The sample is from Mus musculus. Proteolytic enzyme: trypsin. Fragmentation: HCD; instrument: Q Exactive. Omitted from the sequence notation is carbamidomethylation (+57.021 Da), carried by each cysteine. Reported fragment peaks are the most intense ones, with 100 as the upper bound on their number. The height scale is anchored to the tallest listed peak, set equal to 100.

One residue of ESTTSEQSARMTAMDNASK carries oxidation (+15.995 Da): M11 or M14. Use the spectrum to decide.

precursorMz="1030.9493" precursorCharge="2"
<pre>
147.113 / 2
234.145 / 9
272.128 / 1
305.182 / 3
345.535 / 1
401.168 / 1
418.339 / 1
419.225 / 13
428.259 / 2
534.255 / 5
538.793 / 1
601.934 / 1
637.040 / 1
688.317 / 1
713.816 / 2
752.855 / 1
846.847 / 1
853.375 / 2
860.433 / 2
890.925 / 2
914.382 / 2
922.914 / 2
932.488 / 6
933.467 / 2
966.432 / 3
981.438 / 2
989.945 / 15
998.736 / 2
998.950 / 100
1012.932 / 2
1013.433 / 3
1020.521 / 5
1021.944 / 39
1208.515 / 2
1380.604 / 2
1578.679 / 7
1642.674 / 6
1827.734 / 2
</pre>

Supporting ion data: y8 at 853.375, b11 at 1208.515 and b13 at 1380.604. Fit: M14, not M11. Position of the modification: M14. Written out: ESTTSEQSARMTAM(ox)DNASK.

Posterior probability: 0.98
What each peak is: 147.113 [y1] | 234.145 [y2] | 305.182 [y3] | 419.225 [y4] | 534.255 [y5] | 853.375 [y8] | 713.816 [y13^2] | 922.914 [y17^2] | 966.432 [y18^2] | 1208.515 [b11] | 1380.604 [b13] | 1642.674 [b15] | 1827.734 [b17] | 914.382 [b17^2] | 401.168 [b4-H2O] | 1578.679 [b15-CH4SO] | 998.950 [p-CH4SO^2] | 1021.944 [p-H2O^2]